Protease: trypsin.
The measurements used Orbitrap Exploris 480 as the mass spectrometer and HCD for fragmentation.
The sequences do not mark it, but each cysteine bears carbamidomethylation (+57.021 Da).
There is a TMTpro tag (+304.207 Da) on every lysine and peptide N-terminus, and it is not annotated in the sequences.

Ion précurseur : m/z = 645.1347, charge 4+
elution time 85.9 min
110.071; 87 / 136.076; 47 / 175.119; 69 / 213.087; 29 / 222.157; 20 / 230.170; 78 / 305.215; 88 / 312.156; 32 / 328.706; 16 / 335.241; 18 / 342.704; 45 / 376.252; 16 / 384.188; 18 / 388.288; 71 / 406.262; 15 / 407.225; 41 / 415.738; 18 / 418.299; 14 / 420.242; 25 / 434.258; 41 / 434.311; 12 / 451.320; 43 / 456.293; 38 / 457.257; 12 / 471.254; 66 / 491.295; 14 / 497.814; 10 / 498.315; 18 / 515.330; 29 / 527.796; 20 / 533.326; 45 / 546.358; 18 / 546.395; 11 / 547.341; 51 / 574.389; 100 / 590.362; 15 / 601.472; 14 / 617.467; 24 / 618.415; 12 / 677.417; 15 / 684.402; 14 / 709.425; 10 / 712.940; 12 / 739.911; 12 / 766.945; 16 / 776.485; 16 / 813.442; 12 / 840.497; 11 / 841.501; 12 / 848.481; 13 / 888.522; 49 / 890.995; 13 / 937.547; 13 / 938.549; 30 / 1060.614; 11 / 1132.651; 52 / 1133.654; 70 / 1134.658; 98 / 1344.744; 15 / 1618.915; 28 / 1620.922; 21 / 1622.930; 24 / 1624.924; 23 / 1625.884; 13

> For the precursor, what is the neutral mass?
With 1.00728 as the proton mass, (m/z − 1.00728) × 4 = 2576.510 Da.

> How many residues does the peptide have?
Length: 14 residues.

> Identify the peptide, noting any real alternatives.
ELHEQLVALDKQNK
Est. probability: 99%

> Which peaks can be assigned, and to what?
305.215	intact tag
110.071	imm(H)
471.254	b5++
547.341	b2
342.704	b3++
451.320	y1
434.258	b1
407.225	b4++
527.796	b6++
677.417	y6++
406.262	a1
684.402	b3
712.940	y7++
813.442	b4